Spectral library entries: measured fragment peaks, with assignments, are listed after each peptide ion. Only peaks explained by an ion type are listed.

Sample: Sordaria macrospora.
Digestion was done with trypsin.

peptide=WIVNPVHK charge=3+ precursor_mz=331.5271
- 70.066/0.73 <imm P>
- 72.081/0.67 <imm V>
- 84.081/0.17 <imm K-17>
- 86.097/0.53 <imm L/I>
- 87.056/0.21 <imm N>
- 110.071/0.42 <imm H>
- 129.102/0.18 <y1-18>
- 130.086/0.10 <y1-17>
- 147.113/0.12 <y1>
- 159.092/0.70 <imm W>
- 185.165/0.32 <int(IV-28)>
- 186.124/0.05 <int(VN-28)>
- 213.159/0.11 <int(IV)>
- 214.118/0.12 <int(VN)>
- 237.134/0.16 <int(VH)>
- 240.650/0.15 <y4^2>
- 266.161/0.34 <y2-18>
- 272.175/0.44 <a2>
- 284.171/0.57 <y2>
- 300.171/0.21 <b2>
- 311.172/0.04 <int(VNP)>
- 334.187/0.15 <int(PVH)>
- 365.229/0.04 <y3-18>
- 383.239/0.15 <y3>
- 399.239/0.05 <b3>
- 448.229/0.06 <int(NPVH)>
- 462.280/0.20 <y4-18>
- 480.292/1.00 <y4>
- 496.252/0.26 <b4-17>
- 513.284/0.06 <b4>
- 577.307/0.12 <y5-17>
- 594.335/0.30 <y5>
- 693.400/0.11 <y6>
Est. probability: 0.99